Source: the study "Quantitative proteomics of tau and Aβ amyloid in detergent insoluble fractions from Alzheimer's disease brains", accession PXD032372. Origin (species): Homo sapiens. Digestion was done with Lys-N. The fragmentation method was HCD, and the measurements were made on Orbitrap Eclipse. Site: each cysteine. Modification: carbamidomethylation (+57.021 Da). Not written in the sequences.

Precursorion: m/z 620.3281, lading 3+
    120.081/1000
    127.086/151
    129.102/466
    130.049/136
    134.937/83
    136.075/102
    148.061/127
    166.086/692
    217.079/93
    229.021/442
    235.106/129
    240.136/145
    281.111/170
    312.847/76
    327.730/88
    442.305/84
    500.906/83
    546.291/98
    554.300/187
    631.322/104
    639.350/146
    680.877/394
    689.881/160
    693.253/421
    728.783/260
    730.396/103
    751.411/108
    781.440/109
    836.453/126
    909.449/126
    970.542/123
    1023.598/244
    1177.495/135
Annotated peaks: 166.086 y1 +F, 281.111 y2 +D, 970.542 b8, 554.300 b9++ +H, 639.350 b11++ +LG, 689.881 b12++ +T, 240.136 b2-H2O, 680.877 b12-H2O++, 730.396 b13-H2O++, 217.079 TD internal, 120.081 immonium F
Ranked matches:
1. KEVICQVLHLGTVTDF (90%)
Calculated mass: 1857.9659 Da
Matched intensity: 46%
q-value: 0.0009
From protein: OX-2 membrane glycoprotein (CD200, P41217)
Stretches of unproven order: K1-L8, L10-G11, V13-T14